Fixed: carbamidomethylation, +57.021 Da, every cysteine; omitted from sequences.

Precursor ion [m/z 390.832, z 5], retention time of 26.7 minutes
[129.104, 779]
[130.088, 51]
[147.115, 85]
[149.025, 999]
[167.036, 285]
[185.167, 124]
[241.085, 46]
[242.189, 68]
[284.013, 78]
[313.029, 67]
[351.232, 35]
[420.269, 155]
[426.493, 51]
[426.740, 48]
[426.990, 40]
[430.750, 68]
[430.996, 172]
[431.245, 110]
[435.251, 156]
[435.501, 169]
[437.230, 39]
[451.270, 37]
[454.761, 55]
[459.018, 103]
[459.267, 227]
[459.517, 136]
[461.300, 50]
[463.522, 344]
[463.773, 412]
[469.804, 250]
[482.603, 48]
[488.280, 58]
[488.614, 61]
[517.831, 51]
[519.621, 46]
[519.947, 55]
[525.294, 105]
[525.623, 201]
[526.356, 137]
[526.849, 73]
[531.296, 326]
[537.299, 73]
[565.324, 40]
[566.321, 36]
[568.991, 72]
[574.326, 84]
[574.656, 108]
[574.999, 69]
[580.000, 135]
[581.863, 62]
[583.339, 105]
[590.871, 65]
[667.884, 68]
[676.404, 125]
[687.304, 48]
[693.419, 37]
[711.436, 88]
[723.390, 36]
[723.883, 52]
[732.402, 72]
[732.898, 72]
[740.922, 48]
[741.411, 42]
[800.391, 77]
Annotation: y1 +K at 147.115 | y5 at 583.339 | y6 +K at 711.436 | y7++ +K at 420.269 | y8++ +V at 469.804 | y9+++ +L at 351.232 | y10++ +E at 590.871 | y12++ +GN at 676.404 | y12+++ at 451.270 | y13++ +E at 740.922 | y14+++ +E at 537.299 | y15+++ +K at 580.000 | y1-H2O at 129.104 | y1-NH3 at 130.088 | y9-NH3++ at 517.831 | y10-H2O++ at 581.863 | y12-NH3++ at 667.884 | y13-NH3++ at 732.402 | a2 at 185.167 | int. KGNH at 437.230 | y13-NH3++ M+1 at 732.898
Putative peptide: VLKEEGNELVKKGNHKK
Reliability: very high, 99%
Competing matches: n/a
Calculated monoisotopic mass: 1949.1058 Da; Bond coverage: 11 of 16; Observed mass: 1949.124 Da

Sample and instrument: This sample is of Homo sapiens origin. The proteins had been digested by trypsin. Peptides were fragmented with HCD.